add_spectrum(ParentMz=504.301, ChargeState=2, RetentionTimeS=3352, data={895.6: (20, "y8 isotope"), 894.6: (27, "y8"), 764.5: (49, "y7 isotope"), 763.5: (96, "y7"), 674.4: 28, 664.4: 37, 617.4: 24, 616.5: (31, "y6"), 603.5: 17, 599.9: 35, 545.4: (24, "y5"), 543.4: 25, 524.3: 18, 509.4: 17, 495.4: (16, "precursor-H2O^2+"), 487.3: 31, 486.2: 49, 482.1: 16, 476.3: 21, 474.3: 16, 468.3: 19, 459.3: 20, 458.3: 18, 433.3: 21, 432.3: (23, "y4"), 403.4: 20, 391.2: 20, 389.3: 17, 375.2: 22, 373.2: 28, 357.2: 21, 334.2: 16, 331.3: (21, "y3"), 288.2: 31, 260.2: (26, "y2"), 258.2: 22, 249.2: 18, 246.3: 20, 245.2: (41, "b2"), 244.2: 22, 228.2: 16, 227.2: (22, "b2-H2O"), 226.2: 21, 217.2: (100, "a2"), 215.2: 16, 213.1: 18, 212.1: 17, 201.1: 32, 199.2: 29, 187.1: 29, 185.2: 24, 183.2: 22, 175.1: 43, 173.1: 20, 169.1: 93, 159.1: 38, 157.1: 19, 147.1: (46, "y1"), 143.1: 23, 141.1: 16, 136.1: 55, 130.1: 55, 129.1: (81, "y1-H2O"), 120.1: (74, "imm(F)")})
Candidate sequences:
#1 IMFALTAIK: high, 99%
Molecular formula: C48H82N10O11S
Theoretical neutral mass: 1006.5885 Da
Taxon: Exaiptasia diaphana
Observed mass: 1006.587 Da
Order not fixed by the main ion series: none

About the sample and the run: Species: Exaiptasia diaphana. Conditions of this sample: material: host tissue fraction (symbionts removed). Digestion was done with trypsin. Instrument: Orbitrap Fusion Lumos (fragmentation by HCD). Expect fragment mass errors of up to 0.5 m/z.